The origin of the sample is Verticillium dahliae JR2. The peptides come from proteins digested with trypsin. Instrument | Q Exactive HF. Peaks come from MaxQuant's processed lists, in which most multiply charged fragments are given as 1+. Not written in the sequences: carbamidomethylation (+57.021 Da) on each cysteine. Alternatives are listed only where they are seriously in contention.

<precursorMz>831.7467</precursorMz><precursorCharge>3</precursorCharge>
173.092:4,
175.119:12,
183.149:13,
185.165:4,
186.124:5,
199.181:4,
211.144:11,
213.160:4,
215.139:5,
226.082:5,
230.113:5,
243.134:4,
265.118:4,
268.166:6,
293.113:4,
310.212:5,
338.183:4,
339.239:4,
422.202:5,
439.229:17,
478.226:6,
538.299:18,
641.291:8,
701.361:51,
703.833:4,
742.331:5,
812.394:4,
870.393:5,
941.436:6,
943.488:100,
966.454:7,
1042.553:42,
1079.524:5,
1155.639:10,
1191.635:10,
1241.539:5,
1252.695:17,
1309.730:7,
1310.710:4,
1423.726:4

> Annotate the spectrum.
175.119 y1, 338.183 y2, 439.229 y3, 538.299 y4, 701.361 y5, 943.488 y7, 1042.553 y8, 1155.639 y9, 1252.695 y10, 1309.730 y11, 478.226 b4, 641.291 b5, 742.331 b6, 870.393 b7, 941.436 b8, 1241.539 b11, 422.202 y3-NH3, 812.394 y6-H2O, 183.149 internal PL-CO, 185.165 internal LV-CO, 186.124 internal GK, 211.144 internal PL, 213.160 internal LV, 215.139 internal LE-CO, 230.113 internal TQ, 243.134 internal LE, 265.118 internal YT, 268.166 internal GPL, 293.113 internal EY, 310.212 internal PLV

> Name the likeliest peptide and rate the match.
YGKEYTQAENGPLVLEYVTYR [confident]

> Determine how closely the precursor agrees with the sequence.
The theoretical value, m/z 831.7481, yields a relative error of -1.6 ppm.

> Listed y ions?
y1, y2, y3, y4, y5, y7, y8, y9, y10 and y11.

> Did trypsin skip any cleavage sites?
1 left uncut: after K3.

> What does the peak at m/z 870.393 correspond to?
The ion b7 accounts for m/z 870.393: the first 7 residues (YGKEYTQ), charge 1+.